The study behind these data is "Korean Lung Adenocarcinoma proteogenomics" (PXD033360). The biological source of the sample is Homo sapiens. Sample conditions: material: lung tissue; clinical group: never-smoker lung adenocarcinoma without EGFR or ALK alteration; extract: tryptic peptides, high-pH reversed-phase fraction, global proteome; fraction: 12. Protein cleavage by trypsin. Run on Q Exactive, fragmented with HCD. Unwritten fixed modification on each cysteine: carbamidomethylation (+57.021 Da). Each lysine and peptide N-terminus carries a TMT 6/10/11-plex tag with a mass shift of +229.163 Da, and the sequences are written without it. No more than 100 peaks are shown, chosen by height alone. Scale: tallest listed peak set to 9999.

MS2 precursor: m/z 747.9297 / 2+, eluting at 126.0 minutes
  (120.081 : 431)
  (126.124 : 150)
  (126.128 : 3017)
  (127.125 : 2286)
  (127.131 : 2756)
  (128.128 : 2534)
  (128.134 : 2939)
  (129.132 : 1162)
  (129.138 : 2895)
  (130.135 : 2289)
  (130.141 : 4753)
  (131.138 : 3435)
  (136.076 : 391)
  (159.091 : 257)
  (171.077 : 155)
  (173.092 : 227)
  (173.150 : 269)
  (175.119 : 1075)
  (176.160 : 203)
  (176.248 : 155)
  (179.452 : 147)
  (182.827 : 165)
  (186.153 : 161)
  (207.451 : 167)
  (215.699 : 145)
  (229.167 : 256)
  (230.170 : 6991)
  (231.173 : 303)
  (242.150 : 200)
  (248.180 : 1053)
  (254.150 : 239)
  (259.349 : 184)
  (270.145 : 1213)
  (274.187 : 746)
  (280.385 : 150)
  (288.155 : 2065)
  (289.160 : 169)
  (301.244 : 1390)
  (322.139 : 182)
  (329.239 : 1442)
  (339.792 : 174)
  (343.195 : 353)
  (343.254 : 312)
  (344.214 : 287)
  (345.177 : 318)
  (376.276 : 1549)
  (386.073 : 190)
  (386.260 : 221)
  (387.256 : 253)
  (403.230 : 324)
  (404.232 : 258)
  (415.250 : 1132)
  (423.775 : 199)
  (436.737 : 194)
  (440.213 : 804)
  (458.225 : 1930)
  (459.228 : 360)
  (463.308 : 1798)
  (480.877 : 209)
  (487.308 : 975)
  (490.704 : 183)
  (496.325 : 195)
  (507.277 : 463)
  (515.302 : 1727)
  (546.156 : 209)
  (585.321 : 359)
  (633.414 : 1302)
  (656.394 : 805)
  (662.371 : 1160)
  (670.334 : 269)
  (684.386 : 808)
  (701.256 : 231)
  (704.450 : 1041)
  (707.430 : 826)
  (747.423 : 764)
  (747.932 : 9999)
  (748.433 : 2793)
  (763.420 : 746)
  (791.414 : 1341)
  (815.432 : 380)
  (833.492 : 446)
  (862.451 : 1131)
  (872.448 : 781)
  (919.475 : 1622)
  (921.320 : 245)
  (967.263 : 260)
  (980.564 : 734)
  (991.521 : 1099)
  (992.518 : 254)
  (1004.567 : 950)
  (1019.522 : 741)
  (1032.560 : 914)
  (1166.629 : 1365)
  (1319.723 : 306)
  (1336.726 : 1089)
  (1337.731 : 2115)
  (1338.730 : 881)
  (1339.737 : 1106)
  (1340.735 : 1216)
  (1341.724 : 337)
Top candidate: VGEFEAGISK 0.99
Error: -3.1 ppm | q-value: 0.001 | Observed mass: 1493.845 Da | Residues the ladder does not order: none
Peak identities:
376.276 y1+ +K
463.308 y2+ +S
633.414 y4+ +GI
704.450 y5+ +A
833.492 y6+ +E
980.564 y7+ +F
1166.629 y9+ +GE
329.239 b1+ +V
386.260 b2+ +G
515.302 b3+ +E
662.371 b4+ +F
791.414 b5+ +E
862.451 b6+ +A
919.475 b7+ +G
1032.560 b8+ +I
344.214 y5-NH3++
301.244 a1+
487.308 a3+
763.420 a5+
1004.567 a8+
747.932 precursor++
242.150 int(AGI)
120.081 imm(F)
230.170 cleaved tag
126.124 reporter ion
126.128 reporter ion
127.125 reporter ion
127.131 reporter ion
128.128 reporter ion
128.134 reporter ion
129.132 reporter ion
129.138 reporter ion
130.135 reporter ion
130.141 reporter ion
131.138 reporter ion
231.173 cleaved tag 13C
748.433 precursor++ 13C